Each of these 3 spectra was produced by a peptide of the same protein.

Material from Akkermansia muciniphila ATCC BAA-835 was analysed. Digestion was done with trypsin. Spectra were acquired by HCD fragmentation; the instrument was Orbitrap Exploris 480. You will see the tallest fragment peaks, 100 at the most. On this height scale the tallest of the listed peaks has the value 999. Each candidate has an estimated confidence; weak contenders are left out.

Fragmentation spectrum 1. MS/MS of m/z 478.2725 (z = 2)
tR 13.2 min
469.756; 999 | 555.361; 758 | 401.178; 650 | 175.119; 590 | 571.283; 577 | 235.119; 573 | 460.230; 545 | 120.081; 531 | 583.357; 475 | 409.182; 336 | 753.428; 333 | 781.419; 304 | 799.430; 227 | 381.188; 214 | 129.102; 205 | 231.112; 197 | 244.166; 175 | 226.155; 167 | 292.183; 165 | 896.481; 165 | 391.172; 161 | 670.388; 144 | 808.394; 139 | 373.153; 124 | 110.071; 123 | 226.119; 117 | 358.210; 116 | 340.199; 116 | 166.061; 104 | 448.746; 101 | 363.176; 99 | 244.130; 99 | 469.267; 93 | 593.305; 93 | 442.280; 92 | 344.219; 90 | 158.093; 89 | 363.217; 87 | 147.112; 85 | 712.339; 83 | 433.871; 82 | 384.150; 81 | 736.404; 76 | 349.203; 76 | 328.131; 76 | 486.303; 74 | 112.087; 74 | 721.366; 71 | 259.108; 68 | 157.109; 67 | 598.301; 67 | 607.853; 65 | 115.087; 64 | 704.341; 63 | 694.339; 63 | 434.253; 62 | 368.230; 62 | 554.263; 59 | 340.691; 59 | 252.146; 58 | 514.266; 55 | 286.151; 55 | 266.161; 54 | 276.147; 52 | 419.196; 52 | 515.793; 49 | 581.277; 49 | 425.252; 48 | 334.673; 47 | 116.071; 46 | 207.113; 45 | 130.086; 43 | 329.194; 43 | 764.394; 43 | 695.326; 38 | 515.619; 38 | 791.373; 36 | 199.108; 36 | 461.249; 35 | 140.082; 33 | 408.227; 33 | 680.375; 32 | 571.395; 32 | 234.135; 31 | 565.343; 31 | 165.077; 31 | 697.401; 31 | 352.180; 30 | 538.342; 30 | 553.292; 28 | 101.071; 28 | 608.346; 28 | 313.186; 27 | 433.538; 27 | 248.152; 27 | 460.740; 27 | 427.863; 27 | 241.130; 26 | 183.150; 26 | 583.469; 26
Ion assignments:
  175.119 y1 +R
  442.280 y4 +GPI
  555.361 y5 +L
  670.388 y6 +D
  799.430 y7 +E
  286.151 b2 +RE
  401.178 b3 +D
  514.266 b4 +L
  571.283 b5 +G
  334.673 b6++ +P
  781.419 b7 +I
  157.109 y1-H2O
  158.093 y1-NH3
  368.230 y3-NH3
  425.252 y4-NH3
  384.150 b3-NH3
  764.394 b7-NH3
  753.428 a7
  469.267 precursor-H2O++
  469.756 precursor-NH3++
  112.087 R-NH3 immonium
Possible peptides:
1) REDLGPIR (0.99)

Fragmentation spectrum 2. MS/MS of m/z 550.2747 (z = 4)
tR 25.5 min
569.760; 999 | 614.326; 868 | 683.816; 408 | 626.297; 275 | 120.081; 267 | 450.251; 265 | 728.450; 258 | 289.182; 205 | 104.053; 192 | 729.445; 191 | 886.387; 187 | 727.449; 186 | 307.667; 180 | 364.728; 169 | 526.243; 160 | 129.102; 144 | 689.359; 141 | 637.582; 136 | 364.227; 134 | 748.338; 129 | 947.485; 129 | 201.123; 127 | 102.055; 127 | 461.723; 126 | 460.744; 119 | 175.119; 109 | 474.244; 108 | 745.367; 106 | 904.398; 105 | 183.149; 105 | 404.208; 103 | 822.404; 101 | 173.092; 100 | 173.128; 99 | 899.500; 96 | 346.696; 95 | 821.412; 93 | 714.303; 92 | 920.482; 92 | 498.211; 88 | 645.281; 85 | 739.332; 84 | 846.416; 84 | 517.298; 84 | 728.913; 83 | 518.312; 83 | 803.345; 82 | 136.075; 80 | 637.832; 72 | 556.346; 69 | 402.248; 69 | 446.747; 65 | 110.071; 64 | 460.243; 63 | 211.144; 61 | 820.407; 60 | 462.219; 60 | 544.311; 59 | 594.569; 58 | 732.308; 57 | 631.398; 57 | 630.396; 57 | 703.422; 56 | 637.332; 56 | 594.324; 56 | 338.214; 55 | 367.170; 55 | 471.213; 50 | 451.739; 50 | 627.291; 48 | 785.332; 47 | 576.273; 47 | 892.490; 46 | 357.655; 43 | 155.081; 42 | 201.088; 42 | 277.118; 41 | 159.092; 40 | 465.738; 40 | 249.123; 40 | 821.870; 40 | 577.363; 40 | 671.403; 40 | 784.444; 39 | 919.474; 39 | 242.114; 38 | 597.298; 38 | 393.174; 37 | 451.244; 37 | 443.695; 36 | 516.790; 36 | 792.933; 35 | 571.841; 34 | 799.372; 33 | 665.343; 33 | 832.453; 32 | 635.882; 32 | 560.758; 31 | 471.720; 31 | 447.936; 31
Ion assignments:
  175.119 y1 +R
  577.363 y4 +VRF
  289.182 y4++
  346.696 y5++ +D
  404.208 y6++ +D
  461.723 y7++ +D
  526.243 y8++ +E
  569.760 y9++ +S
  626.297 y10++ +I
  683.816 y11++ +D
  748.338 y12++ +E
  821.870 y13++ +F
  886.387 y14++ +E
  129.102 b2++ +KK
  556.346 b5 +GIE
  703.422 b6 +F
  832.453 b7 +E
  947.485 b8 +D
  474.244 b8++
  560.758 y9-H2O++
  739.332 y12-H2O++
  102.055 E immonium
  120.081 F immonium
Possible peptides:
1) KKGIEFEDISEDDDVRFR (0.99)

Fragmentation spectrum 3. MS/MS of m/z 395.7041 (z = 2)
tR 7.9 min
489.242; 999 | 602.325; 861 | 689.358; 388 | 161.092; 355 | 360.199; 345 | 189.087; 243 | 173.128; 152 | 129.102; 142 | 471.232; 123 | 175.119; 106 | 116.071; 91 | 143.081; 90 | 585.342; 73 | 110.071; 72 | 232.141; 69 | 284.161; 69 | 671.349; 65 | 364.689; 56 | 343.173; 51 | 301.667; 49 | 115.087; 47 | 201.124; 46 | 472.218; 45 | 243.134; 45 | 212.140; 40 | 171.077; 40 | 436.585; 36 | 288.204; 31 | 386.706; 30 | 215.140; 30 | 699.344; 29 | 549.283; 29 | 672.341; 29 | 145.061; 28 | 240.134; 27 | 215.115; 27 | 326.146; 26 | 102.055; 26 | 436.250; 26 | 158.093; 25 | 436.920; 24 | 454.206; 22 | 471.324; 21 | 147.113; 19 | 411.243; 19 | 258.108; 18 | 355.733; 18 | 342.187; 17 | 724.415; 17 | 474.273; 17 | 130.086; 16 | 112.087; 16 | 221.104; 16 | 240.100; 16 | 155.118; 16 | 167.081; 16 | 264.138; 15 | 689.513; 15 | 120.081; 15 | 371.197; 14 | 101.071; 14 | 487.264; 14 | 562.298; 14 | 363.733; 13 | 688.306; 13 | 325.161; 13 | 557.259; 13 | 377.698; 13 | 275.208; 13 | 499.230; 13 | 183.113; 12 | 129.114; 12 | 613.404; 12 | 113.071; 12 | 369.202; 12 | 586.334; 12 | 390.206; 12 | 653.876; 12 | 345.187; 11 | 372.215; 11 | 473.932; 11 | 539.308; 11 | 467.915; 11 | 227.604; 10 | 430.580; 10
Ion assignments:
  175.119 y1 +R
  232.141 y2 +G
  360.199 y3 +Q
  489.242 y4 +E
  602.325 y5 +I
  301.667 y5++
  689.358 y6 +S
  189.087 b2 +TS
  158.093 y1-NH3
  215.115 y2-NH3
  342.187 y3-H2O
  343.173 y3-NH3
  471.232 y4-H2O
  472.218 y4-NH3
  671.349 y6-H2O
  171.077 b2-H2O
  284.161 b3-H2O
  161.092 a2
  173.128 SI-CO internal
  183.113 SI-H2O internal
  201.124 SI internal
  215.140 IE-CO internal
  240.100 EQ-H2O internal
  243.134 IE internal
  258.108 EQ internal
  101.071 Q immonium
  102.055 E immonium
  112.087 R-NH3 immonium
  129.114 R immonium
Possible peptides:
1) TSIEQGR (0.90)

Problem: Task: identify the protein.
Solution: threonine ammonia-lyase (Amuc_0585, B2UPE5).

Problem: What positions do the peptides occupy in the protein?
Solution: REDLGPIR (63-70), TSIEQGR (237-243), KKGIEFEDISEDDDVRFR (416-433).

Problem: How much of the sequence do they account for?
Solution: The sequence coverage is 33 of 538 residues, equal to 6%.